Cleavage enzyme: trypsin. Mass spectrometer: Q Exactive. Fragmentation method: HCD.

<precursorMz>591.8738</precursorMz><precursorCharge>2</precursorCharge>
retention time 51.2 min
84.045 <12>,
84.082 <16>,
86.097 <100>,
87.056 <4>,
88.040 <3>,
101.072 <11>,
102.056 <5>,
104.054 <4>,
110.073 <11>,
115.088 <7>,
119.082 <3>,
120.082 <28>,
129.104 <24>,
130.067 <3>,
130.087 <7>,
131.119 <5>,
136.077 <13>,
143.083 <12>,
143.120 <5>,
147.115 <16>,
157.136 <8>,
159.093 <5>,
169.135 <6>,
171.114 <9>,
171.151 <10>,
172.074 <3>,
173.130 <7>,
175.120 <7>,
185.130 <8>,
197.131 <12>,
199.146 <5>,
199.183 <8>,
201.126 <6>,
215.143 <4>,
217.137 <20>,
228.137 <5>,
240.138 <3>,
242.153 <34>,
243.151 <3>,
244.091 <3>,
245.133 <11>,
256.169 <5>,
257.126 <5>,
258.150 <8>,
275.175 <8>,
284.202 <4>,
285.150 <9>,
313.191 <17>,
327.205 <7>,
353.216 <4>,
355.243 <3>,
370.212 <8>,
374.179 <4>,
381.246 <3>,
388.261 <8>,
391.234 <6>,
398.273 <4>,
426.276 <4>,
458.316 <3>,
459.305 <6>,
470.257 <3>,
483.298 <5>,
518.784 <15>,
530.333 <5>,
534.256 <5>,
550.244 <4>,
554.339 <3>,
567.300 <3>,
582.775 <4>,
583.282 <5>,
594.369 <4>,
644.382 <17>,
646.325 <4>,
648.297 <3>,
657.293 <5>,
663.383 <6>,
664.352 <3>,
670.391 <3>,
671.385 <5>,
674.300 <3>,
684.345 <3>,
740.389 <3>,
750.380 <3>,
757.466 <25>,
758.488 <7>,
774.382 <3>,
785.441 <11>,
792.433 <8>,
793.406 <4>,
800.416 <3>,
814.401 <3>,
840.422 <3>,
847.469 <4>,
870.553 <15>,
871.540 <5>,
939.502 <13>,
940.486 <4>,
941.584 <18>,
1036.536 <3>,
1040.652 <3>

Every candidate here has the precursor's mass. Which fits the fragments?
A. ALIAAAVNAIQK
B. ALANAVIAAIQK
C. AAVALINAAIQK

C = AAVALINAAIQK.

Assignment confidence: very strong
Peaks accounted for: 147.115 = y1, 275.175 = y2, 388.261 = y3, 530.333 = y5, 644.382 = y6, 757.466 = y7, 870.553 = y8, 941.584 = y9, 1040.652 = y10, 143.083 = b2, 242.153 = b3, 313.191 = b4, 426.276 = b5, 129.104 = y1-H2O, 130.087 = y1-NH3, 258.150 = y2-NH3, 115.088 = a2, 256.169 = internal AAI, 257.126 = internal NAA, 284.202 = internal VAL, 370.212 = internal INAA, 84.045 = Q-NH3 immonium, 84.082 = K-NH3 immonium, 86.097 = L/I immonium, 87.056 = N immonium, 101.072 = Q immonium